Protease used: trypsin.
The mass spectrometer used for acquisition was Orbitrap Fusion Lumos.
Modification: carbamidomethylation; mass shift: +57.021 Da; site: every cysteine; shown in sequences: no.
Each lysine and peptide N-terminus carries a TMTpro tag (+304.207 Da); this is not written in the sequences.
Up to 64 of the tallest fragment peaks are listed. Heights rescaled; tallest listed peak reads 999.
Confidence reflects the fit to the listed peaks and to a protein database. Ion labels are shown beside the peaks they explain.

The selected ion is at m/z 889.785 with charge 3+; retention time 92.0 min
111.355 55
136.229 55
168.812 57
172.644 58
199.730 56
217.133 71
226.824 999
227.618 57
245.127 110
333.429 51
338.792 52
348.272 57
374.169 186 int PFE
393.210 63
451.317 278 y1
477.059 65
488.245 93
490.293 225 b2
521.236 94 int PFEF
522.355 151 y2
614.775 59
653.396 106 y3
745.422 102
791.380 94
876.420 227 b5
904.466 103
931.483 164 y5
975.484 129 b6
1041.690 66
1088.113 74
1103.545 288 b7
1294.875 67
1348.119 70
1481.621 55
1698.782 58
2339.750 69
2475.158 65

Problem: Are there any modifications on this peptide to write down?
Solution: No reportable modification.

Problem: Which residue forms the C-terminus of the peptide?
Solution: K (lysine).

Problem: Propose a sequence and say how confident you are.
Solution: NAPCEVQPFEFIYDMAK (confident, 99%)

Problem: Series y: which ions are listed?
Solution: y1, y2, y3 and y5.

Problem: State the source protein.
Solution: UDP-N-acetylglucosamine--N-acetylmuramyl-(pentapeptide) pyrophosphoryl-undecaprenol N-acetylglucosamine transferase (murG, Q6MIG1), residues 237 to 253.

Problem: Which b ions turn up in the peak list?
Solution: b2, b5, b6 and b7.

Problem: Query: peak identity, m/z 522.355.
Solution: You are looking at y2 at m/z 522.355, which corresponds to the last 2 residues (AK), charge 1+.